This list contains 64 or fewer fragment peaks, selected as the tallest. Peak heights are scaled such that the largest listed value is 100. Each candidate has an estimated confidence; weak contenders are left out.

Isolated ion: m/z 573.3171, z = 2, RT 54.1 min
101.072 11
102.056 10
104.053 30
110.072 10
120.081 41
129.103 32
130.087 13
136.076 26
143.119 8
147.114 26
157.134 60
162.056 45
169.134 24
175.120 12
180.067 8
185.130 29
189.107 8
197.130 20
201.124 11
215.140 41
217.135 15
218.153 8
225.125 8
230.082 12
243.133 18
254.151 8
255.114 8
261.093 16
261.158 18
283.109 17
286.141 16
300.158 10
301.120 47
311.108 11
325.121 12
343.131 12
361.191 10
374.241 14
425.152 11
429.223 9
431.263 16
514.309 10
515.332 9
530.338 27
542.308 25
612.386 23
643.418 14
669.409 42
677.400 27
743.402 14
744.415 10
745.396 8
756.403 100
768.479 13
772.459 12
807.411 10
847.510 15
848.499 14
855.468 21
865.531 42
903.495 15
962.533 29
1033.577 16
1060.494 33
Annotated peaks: [(147.114, "y1"), (261.158, "y2"), (374.241, "y3"), (530.338, "y5"), (643.418, "y6"), (772.459, "y7"), (903.495, "y8"), (243.133, "b2"), (129.103, "y1-H2O"), (130.087, "y1-NH3"), (225.125, "b2-H2O"), (102.056, "a1"), (215.140, "a2"), (104.053, "imm. M")]
Interpretation: ELMELGVLNK
P(correct): 99%
Elemental formula: C50H88N12O16S
Calculated monoisotopic mass: 1144.6162 Da
Precursor error: +3.0 ppm
Intensity explained: 22%
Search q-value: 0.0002
Protein match: Altered inheritance of mitochondria protein 23, mitochondrial (AIM23, P47015)
Protein positions: 189-198
Species: Saccharomyces cerevisiae
Observed mass: 1144.620 Da

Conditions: The analysed material came from Saccharomyces cerevisiae. Proteins were proteolysed with trypsin. Fragmentation: HCD.